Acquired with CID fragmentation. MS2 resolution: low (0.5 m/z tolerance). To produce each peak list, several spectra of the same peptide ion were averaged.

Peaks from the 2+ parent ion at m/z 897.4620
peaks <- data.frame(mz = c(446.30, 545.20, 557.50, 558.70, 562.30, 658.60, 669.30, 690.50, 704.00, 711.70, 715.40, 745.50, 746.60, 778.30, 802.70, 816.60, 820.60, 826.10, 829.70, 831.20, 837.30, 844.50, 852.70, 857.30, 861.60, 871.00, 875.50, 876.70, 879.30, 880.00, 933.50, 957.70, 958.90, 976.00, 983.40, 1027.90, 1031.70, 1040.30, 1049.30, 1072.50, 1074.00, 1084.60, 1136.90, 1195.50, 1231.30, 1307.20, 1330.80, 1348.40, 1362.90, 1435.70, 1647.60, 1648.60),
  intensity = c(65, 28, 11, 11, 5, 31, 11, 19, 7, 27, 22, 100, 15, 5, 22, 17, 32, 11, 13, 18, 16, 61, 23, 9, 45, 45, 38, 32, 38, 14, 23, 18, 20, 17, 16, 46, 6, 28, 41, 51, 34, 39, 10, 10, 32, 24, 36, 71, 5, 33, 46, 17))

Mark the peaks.
446.30 y4+, 545.20 y5+ +V, 658.60 y6+ +L, 745.50 y7+ +S, 844.50 y8+ +V, 957.70 y9+ +I, 1072.50 y10+ +D, 1435.70 y13+ +ESF, 837.30 b7+, 1049.30 b9+ +IV, 1348.40 b12+ +SLV, 1647.60 b15+ +SVI, 704.00 b6-H2O+, 746.60 y7+ isotope, 1648.60 b15+ isotope

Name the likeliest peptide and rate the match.
NDEESFDIVSLVSVIK
Chance of being right: 0.99
Alternatives: none found

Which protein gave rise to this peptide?
Peroxide stress-activated histidine kinase mak2 (mak2, O14002), residues 1425 to 1440.

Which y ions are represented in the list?
y4, y5, y6, y7, y8, y9, y10 and y13.

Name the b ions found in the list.
b7, b9, b12 and b15.